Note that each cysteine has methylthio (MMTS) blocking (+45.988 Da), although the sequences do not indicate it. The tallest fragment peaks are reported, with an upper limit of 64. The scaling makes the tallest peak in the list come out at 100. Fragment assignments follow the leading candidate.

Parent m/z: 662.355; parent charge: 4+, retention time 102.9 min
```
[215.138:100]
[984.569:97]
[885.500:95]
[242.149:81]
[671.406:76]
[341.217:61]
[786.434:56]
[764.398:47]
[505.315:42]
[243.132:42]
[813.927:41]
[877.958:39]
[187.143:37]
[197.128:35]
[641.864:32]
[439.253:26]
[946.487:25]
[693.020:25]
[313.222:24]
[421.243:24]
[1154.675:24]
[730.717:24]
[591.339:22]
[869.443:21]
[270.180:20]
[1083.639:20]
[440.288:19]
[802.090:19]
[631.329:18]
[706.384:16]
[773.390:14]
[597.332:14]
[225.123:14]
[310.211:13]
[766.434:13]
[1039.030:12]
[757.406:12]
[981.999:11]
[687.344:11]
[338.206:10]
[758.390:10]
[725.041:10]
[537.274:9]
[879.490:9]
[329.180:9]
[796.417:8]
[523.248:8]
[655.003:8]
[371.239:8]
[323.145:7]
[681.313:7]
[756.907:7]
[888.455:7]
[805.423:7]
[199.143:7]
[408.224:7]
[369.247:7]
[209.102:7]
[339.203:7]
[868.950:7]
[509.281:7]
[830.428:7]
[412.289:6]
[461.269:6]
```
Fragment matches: y3 +PVR at 371.239, y9 2+ at 505.315, y11 2+ +GD at 591.339, y12 2+ +T at 641.864, y13 2+ +E at 706.384, y14 2+ +T at 756.907, y15 2+ +N at 813.927, y16 2+ +Q at 877.958, y17 2+ +H at 946.487, y17 3+ at 631.329, y18 2+ +A at 981.999, y18 3+ at 655.003, y19 2+ +N at 1039.030, y19 3+ at 693.020, y20 3+ +L at 730.717, y21 3+ +T at 764.398, y22 3+ +I at 802.090, b2 +EL at 243.132, y7-NH3 at 766.434, y15-NH3 2+ at 805.423, y16-H2O 2+ at 868.950, y16-NH3 2+ at 869.443, b2-H2O at 225.123, b3-H2O at 338.206, b4-H2O at 439.253, a2 at 215.138, int. PV at 197.128, int. AH at 209.102, int. LGA at 242.149, int. NAH at 323.145, int. TLN at 329.180, y14 2+ isotope at 757.406
Sequence: ELITLNAHQNTETGDILGAQRPVR [99%]
Mods: none | Elemental formula: C112H188N36O38 | Calculated monoisotopic mass: 2645.3885 Da | Intensity explained: 52% | Bond coverage: 14 of 23 | Protein match: Midasin (MDN1, Q12019) | Observed mass: 2645.391 Da

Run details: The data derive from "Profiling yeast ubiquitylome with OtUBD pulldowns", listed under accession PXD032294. Origin (species): Saccharomyces cerevisiae. Protease for the digest: trypsin. Source instrument: Q Exactive.